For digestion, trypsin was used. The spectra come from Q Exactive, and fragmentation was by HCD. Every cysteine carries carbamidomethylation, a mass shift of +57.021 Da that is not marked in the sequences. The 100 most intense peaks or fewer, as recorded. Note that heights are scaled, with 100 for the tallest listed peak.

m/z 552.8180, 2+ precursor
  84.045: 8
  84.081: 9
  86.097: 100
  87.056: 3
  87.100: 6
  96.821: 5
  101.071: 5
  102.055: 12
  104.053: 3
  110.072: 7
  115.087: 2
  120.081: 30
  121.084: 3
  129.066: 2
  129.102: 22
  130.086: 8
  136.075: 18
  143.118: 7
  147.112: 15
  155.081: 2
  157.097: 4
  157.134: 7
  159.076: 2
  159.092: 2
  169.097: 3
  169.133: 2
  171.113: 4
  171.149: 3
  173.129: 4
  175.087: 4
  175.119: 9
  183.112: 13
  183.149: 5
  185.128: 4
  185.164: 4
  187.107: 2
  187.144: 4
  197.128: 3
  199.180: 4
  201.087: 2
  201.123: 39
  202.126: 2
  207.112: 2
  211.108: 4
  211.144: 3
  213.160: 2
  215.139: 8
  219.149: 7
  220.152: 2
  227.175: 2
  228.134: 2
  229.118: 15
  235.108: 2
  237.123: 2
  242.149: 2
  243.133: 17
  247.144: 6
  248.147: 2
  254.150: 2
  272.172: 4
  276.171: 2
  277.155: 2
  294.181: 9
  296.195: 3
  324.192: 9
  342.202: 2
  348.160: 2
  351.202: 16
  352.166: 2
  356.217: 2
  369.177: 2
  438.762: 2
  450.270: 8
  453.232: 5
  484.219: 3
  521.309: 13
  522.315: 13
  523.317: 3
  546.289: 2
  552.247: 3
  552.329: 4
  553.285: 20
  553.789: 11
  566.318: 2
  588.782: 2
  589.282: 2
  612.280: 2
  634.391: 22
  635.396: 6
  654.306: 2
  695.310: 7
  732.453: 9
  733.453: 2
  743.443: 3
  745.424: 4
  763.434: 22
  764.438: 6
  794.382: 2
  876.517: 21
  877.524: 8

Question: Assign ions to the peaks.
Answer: y1 +K = 147.11, y2 +F = 294.18, y3 +G = 351.20, y4 +V = 450.27, y5 +A = 521.31, y6 +L = 634.39, y7 +E = 763.43, y8 +L = 876.52, y8++ = 438.76, b2 +EV = 229.12, b3 +L = 342.20, y1-H2O = 129.10, y1-NH3 = 130.09, y2-H2O = 276.17, y2-NH3 = 277.16, y7-H2O = 745.42, b2-H2O = 211.11, b3-H2O = 324.19, b4-H2O = 453.23, b5-H2O = 566.32, a1 = 102.06, a2 = 201.12, internal AV-CO = 143.12, internal VG = 157.10, internal LA-CO = 157.13, internal AV = 171.11, internal LA = 185.13, internal VL-CO = 185.16, internal VL = 213.16, internal LE-CO = 215.14, internal AVG = 228.13, internal LE = 243.13, internal LEL = 356.22, immonium E-H2O = 84.05, immonium K-NH3 = 84.08, immonium L/I = 86.10, immonium F = 120.08, immonium L/I isotope = 87.10, immonium F isotope = 121.08, a2 isotope = 202.13, y6 isotope = 635.40, y7 isotope = 764.44, y8 isotope = 877.52

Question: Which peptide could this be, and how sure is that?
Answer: EVLELAVGFK (0.99)

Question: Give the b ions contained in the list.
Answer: b2 and b3.

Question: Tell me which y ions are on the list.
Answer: y1, y2, y3, y4, y5, y6, y7 and y8.

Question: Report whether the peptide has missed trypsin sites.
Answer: Zero.

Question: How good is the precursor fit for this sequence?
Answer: The m/z should be 552.8186 in theory, so the error is -1.1 ppm.